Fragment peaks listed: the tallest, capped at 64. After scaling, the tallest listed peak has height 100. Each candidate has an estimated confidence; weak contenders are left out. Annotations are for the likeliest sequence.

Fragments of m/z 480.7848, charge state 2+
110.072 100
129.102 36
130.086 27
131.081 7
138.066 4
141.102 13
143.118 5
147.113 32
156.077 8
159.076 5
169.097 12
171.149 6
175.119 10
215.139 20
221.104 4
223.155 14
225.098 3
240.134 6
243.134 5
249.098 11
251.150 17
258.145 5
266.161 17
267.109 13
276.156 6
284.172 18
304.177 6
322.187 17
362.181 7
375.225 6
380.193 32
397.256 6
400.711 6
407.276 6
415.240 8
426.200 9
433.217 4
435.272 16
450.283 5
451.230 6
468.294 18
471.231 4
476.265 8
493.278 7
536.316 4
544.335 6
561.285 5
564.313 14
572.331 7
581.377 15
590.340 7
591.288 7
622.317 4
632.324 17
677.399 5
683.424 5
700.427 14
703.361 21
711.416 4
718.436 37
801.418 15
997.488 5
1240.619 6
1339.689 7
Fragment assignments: 110.072 Imm-H; 129.102 y1-H2O; 130.086 y1-NH3; 147.113 y1; 215.139 a2; 223.155 int. HI-CO; 243.134 b2; 249.098 int. EH-H2O; 251.150 int. HI; 266.161 y2-H2O; 267.109 int. EH; 284.172 y2; 322.187 int. HIA; 362.181 b3-H2O; 380.193 b3; 397.256 y3; 415.240 y7-H2O++; 435.272 int. HIAL; 450.283 y4-H2O; 451.230 int. EHIA; 468.294 y4; 493.278 b4; 536.316 a5; 564.313 b5; 581.377 y5; 677.399 b6; 718.436 y6
First choice: IEHIALHK
How sure: 99%
Close rivals: none close
PTMs: none
Molecular formula: C44H73N13O11
Mass error: -0.2 ppm
Bonds covered: 6 of 7
Taxon: Spodoptera frugiperda

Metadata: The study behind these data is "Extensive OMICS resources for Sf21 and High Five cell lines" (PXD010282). Species listed for the study: Spodoptera frugiperda and Trichoplusia ni. Sample conditions: strain: Sf21; material: cells; extract: tryptic peptides, high pH reversed-phase prefractionated; method: MaxQuant Andromeda peak list, HCD FTMS. Proteolysis: trypsin. These are deconvoluted peaks, so an ion of higher charge, the precursor included, can appear at its 1+ m/z.